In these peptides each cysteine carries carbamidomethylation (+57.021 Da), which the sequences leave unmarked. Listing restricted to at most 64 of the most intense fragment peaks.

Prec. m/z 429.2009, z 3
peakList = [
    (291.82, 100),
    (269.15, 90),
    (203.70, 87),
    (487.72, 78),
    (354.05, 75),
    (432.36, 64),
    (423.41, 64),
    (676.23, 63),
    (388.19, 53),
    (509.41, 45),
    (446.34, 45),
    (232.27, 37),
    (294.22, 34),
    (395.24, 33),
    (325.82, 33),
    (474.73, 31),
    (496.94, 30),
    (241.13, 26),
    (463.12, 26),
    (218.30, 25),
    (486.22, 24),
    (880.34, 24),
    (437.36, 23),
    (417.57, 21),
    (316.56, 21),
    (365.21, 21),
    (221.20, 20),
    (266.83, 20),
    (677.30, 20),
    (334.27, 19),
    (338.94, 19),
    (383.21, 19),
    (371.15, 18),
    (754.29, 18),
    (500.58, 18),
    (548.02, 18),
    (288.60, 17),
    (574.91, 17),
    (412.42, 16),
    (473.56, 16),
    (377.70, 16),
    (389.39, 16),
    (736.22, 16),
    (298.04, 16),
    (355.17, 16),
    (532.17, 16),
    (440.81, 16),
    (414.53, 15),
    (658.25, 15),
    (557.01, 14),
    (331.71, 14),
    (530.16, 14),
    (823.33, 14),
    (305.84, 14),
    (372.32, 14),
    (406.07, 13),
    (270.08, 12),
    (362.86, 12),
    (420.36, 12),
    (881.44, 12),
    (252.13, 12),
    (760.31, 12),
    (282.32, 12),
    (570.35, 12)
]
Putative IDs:
1. HMHGFGSHTFK - firm, 99%
Elemental formula: C58H80N18O14S; Error: -1.0 ppm; Intensity explained: 47%; Backbone bonds with an ion: 10 of 10; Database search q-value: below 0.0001; Protein: Vegetative catalase (katA, P26901); Protein positions: 190-200; Protein's organism: Bacillus subtilis; Measured neutral mass: 1284.581 Da; Order taken from the database: none
Peak assignments:
294.22	y2
395.24	y3
532.17	y4
266.83	y4^2
676.23	y6
338.94	y6^2
823.33	y7
412.42	y7^2
880.34	y8
440.81	y8^2
509.41	y9^2
574.91	y10^2
269.15	b2
406.07	b3
203.70	b3^2
463.12	b4
232.27	b4^2
305.84	b5^2
334.27	b6^2
754.29	b7
446.34	b8^2
496.94	b9^2
570.35	b10^2
241.13	a2
423.41	precursor-H2O^3
677.30	y6 isotope
881.44	y8 isotope

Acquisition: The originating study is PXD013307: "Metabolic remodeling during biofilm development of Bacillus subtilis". Sample organism: Bacillus subtilis subsp. subtilis NCIB 3610 = ATCC 6051 = DSM 10. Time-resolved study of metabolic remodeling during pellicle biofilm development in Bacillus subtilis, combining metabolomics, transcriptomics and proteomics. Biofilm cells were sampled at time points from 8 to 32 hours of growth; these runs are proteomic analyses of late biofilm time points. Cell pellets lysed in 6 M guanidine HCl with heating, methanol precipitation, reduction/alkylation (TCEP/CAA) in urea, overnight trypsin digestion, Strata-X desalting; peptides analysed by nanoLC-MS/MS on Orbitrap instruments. Recorded for this sample: strain: NCIB 3610; material: pellicle biofilm cells; time: 28 h. Proteins were proteolysed with trypsin. Spectra were acquired by HCD fragmentation. The fragment scans are low resolution (about ±0.5 m/z).